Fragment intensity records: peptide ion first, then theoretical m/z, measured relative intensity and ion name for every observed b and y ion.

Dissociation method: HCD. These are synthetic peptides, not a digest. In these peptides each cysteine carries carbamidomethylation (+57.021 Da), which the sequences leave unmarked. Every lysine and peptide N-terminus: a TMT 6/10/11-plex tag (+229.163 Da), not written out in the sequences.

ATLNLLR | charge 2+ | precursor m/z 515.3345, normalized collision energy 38
175.119 20 y1
288.203 1 y2
301.207 3 b1
401.287 1 y3
402.255 4 b2
515.330 100 y4
628.414 1 y5
629.382 18 b4
729.462 2 y6
742.466 9 b5
855.550 2 b6

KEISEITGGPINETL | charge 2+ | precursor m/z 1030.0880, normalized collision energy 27
132.102 1 y1
233.150 8 y2
362.192 1 y3
476.235 8 y4
587.428 6 b1
630.384 8 b7++
658.895 6 b8++
686.372 19 y6
687.406 44 b9++
716.471 5 b2
735.932 16 b10++
743.393 9 y7
792.474 71 b11++
800.415 9 y8
829.555 8 b3
849.496 53 b12++
901.463 10 y9
914.017 100 b13++
916.587 4 b4
964.541 51 b14++
1014.547 2 y10
1045.629 12 b5
1158.714 19 b6
1259.761 15 b7
1316.783 9 b8
1373.804 15 b9
1583.941 5 b11

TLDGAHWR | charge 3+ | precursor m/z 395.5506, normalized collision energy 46
175.119 100 y1
249.632 27 y3++
331.218 82 b1
361.198 77 y2
371.175 1 y6++
444.302 30 b2
498.257 14 y3
559.329 52 b3
569.294 3 y4
616.350 14 b4
626.316 9 y5
741.343 3 y6

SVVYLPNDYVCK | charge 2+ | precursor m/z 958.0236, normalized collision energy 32
317.202 22 b1
376.276 16 y1
416.271 40 b2
515.339 62 b3
536.306 29 y2
562.784 3 y7++
619.326 1 y8++
635.375 11 y3
678.402 81 b4
791.486 71 b5
798.438 32 y4
913.465 6 y5
1002.582 1 b7
1027.508 5 y6
1117.609 13 b8
1124.561 100 y7
1237.645 19 y8
1280.672 3 b9
1379.741 3 b10
1400.708 18 y9
1499.777 9 y10
1539.771 1 b11
1598.845 3 y11

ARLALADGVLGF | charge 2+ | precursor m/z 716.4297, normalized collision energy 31
166.086 13 y1
223.108 16 y2
336.192 9 y3
413.279 3 b6++
457.308 1 b2
470.793 88 b7++
499.303 36 b8++
548.837 100 b9++
605.379 92 b10++
633.890 53 b11++
641.430 2 b4
754.514 3 b5
825.551 3 b6
940.578 11 b7
997.599 17 b8
1096.668 37 b9
1209.752 7 b10
1266.773 3 b11

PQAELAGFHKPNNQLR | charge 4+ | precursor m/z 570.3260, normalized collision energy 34
175.119 16 y1
288.203 2 y2
371.204 16 y6++
412.577 15 y8+++
416.262 2 y3
455.282 29 b2
461.600 4 y9+++
480.607 13 y10+++
504.286 20 y11+++
513.301 43 b10+++
526.319 45 b3
530.305 5 y4
541.981 13 y12+++
545.652 1 b11+++
549.833 59 y7++
584.995 2 y13+++
590.819 17 b9++
608.674 1 y14+++
618.362 58 y8++
621.681 1 b13+++
644.347 5 y5
655.361 100 b4
664.367 4 b14+++
691.896 20 y9++
702.062 2 b15+++
720.407 87 y10++
741.400 78 y6
755.926 65 y11++
768.445 30 b5
769.448 18 b10++
812.468 19 y12++
839.482 9 b6
876.989 3 y13++
896.504 20 b7
912.508 3 y14++
976.537 1 y15++
1043.572 11 b8
1098.658 1 y7

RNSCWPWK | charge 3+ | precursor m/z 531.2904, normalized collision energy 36
193.639 2 b1++
250.661 5 b2++
281.681 1 y2++
294.177 8 b3++
330.208 29 y3++
374.192 26 b4++
376.276 59 y1
386.271 3 b1
423.247 1 y4++
467.232 21 b5++
515.758 9 b6++
562.355 52 y2
587.346 5 b3
608.798 3 b7++
659.408 100 y3
747.377 12 b4
845.487 7 y4
933.456 13 b5
1092.550 2 y6
1216.588 1 b7

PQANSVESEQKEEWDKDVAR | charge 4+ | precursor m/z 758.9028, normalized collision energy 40
175.119 100 y1
246.156 11 y2
273.175 10 y5+++
345.224 99 y3
409.258 46 y5++
455.282 41 b2
460.251 11 y4
466.772 5 y6++
526.319 35 b3
559.811 18 y7++
578.658 3 y10+++
621.344 6 y11+++
624.333 10 y8++
640.362 36 b4
664.358 5 y12+++
688.854 6 y9++
693.369 10 y13+++
727.394 61 b5
736.383 6 y14+++
817.509 31 y5
826.462 21 b6
828.951 6 b11++
836.431 4 y17+++
893.473 8 b12++
896.796 18 b17+++
929.818 6 b18+++
931.512 8 y11++
953.497 15 b19+++
955.505 17 b7
957.994 9 b13++
996.034 5 y12++
1039.550 12 y13++
1042.537 8 b8
1051.034 5 b14++
1104.071 9 y14++
1108.547 13 b15++
1118.616 13 y7
1153.605 5 y15++
1171.579 9 b9
1197.121 8 y16++
1247.658 9 y8
1254.143 6 y17++
1289.661 7 y18++
1299.638 5 b10
1376.701 6 y9

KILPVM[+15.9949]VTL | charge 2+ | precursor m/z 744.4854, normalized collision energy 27
233.150 7 y2
332.218 2 y3
479.253 3 y4
505.362 11 b5++
578.880 54 b6++
587.428 3 b1
628.414 100 b7++
675.375 14 y6
678.938 95 b8++
700.512 4 b2
788.459 2 y7
813.596 20 b3
1009.717 5 b5
1156.753 4 b6
1255.821 3 b7